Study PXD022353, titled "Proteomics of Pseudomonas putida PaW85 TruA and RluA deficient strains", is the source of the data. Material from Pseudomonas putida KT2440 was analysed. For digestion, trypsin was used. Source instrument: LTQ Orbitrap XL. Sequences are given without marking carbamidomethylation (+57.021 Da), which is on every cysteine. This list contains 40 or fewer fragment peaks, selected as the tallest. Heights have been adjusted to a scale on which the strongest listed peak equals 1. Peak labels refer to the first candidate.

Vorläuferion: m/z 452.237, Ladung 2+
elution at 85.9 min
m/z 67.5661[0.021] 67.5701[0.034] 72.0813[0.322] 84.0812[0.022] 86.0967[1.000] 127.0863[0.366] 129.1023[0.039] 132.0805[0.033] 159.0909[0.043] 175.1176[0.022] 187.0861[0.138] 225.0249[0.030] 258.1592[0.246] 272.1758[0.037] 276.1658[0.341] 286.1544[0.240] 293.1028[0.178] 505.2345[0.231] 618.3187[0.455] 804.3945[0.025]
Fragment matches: y1 (175.1176), y2 (276.1658), y5 (505.2345), y6 (618.3187), y7 (804.3945), b2 (286.1544), a2 (258.1592), immonium V (72.0813), immonium L/I (86.0967), immonium W (159.0909)
Top candidate: VWLGGDTR - 0.99
Modifications: none; Formula: C40H62N12O12; Calculated mass: 902.4610 Da; Cleavages seen: 5 of 7; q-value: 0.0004; Protein: Catalase-peroxidase (katG, Q88GQ0); Location: 187-194; Taxon: Pseudomonas putida; Observed mass: 902.459 Da; Residues whose order the peaks leave open: G4-D6